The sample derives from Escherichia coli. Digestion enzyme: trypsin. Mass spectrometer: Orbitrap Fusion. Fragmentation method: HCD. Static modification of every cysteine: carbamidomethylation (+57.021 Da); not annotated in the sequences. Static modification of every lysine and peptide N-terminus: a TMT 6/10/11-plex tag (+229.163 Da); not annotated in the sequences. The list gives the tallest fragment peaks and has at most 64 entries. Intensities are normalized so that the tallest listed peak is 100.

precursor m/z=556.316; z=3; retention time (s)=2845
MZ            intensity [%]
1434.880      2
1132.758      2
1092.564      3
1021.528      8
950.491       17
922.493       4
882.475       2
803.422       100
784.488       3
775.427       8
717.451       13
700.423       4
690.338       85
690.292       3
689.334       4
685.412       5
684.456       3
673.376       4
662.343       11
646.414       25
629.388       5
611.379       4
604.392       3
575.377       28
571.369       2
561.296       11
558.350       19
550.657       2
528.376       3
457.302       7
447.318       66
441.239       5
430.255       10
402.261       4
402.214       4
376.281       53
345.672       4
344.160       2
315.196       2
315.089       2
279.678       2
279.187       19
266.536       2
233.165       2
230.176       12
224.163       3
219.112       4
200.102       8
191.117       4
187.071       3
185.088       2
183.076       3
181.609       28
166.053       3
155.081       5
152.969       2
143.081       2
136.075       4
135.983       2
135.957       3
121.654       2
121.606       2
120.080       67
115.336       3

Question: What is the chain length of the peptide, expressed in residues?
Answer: A total of 11 residues.

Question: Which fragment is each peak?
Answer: 376.281 [y1]; 447.318 [y2]; 224.163 [y2++]; 575.377 [y3]; 646.414 [y4]; 717.451 [y5]; 430.255 [b2]; 561.296 [b3]; 690.338 [b4]; 803.422 [b5]; 950.491 [b6]; 1021.528 [b7]; 1092.564 [b8]; 558.350 [y3-NH3]; 279.678 [y3-NH3++]; 629.388 [y4-NH3]; 315.196 [y4-NH3++]; 700.423 [y5-NH3]; 402.261 [a2]; 662.343 [a4]; 775.427 [a5]; 922.493 [a6]; 143.081 [internal-AA]; 191.117 [internal-FA-CO]; 219.112 [internal-FA]; 120.080 [immonium F]

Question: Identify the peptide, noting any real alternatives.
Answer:
  AEMELFAAQAK [99%]